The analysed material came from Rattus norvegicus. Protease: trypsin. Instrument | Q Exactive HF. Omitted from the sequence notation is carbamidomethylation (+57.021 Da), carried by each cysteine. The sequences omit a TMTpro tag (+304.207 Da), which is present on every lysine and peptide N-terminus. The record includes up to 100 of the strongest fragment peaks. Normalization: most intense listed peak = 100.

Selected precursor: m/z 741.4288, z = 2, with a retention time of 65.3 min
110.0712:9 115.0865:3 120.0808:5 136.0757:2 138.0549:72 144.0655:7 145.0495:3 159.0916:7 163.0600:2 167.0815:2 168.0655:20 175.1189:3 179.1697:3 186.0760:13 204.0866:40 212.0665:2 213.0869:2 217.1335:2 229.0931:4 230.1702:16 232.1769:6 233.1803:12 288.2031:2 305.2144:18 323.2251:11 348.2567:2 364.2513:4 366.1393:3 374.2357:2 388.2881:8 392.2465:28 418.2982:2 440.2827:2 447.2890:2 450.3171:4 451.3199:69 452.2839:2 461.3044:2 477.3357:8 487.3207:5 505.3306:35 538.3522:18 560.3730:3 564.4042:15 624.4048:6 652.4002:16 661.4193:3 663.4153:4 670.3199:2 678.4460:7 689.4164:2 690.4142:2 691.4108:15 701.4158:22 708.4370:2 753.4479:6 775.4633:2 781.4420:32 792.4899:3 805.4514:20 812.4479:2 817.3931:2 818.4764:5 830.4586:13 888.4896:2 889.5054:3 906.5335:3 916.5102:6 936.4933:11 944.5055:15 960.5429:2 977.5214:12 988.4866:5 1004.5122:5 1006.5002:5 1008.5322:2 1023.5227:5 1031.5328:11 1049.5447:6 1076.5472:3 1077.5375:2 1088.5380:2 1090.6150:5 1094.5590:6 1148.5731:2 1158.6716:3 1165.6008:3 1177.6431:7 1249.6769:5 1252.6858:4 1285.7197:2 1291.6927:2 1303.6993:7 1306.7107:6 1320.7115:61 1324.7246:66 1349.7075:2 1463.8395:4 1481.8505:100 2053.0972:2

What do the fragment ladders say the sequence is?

At charge 2+, a precursor m/z of 741.4288 gives a neutral mass of 1480.843 Da.

The y series is read from the C-terminus and starts from water plus a proton (19.018):
y1 451.3199: +432.3021 = K(+304.21)
y2 538.3522: +87.0323 = S
y3 701.4158: +163.0636 = Y
y4 830.4586: +129.0428 = E
y5 977.5214: +147.0628 = F
y6 1090.6150: +113.0936 = L/I
Delta mass, final y ion to intact peptide (MH+): 391.24 = S with the terminal +304.21

The b-ion series, read from the N-terminus, with a start of 1.007 (one proton):
b1 392.2465: +391.2392 = S with the terminal +304.21
b2 505.3306: +113.0841 = L/I
b3 652.4002: +147.0696 = F
b4 781.4420: +129.0418 = E
b5 944.5055: +163.0635 = Y
b6 1031.5328: +87.0273 = S
Mass difference, last b ion to MH+ minus H2O: 432.31 = K(+304.21)

SLFEYSK is the matched peptide, and its calculated mass is 1480.842 Da. Telling L from I takes more than these masses.

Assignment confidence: almost certain
Peak annotations: 120.0808 = imm. F | 136.0757 = imm. Y | 305.2144 = intact tag | 364.2513 = a1 | 392.2465 = b1 | 451.3199 = y1 | 477.3357 = a2 | 487.3207 = b2-H2O | 505.3306 = b2 | 538.3522 = y2 | 624.4048 = a3 | 652.4002 = b3 | 701.4158 = y3 | 753.4479 = a4 | 781.4420 = b4 | 812.4479 = y4-H2O | 830.4586 = y4 | 916.5102 = a5 | 944.5055 = b5 | 977.5214 = y5 | 1031.5328 = b6 | 1090.6150 = y6 | 1481.8505 = parent